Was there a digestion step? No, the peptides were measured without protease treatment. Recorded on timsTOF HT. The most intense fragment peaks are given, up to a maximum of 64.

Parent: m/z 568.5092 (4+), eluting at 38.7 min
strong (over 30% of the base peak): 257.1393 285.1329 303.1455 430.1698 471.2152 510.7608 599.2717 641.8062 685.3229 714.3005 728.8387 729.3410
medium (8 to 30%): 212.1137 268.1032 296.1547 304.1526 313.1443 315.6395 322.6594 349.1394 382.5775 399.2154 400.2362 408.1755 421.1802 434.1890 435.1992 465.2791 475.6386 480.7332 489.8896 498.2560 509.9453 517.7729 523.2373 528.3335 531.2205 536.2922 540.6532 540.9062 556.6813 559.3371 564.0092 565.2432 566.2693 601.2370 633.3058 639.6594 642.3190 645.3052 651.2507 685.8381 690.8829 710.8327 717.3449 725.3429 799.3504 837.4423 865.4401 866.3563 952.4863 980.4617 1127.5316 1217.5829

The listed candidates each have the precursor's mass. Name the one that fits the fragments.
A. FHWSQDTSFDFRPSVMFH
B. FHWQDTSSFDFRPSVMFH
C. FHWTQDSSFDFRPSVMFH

FHWQDTSSFDFRPSVMFH (B). Matched b and y ions stand at 8 for A, 12 for B and 10 for C.

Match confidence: 99%
Peak labels: a2 = 257.14; b2 = 285.13; y2 = 303.15; b5-NH3++ = 349.14; b6++ = 408.18; int(WQD) = 430.17; y3 = 434.19; b3 = 471.22; y8++ = 510.76; int(WQDT) = 531.22; parent-H2O++++ = 564.01; int(FDFR) = 566.27; b4 = 599.27; y10++ = 641.81; y11++ = 685.32; b5 = 714.30; y6 = 717.34; y12++ = 728.84; y12++ iso1 = 729.34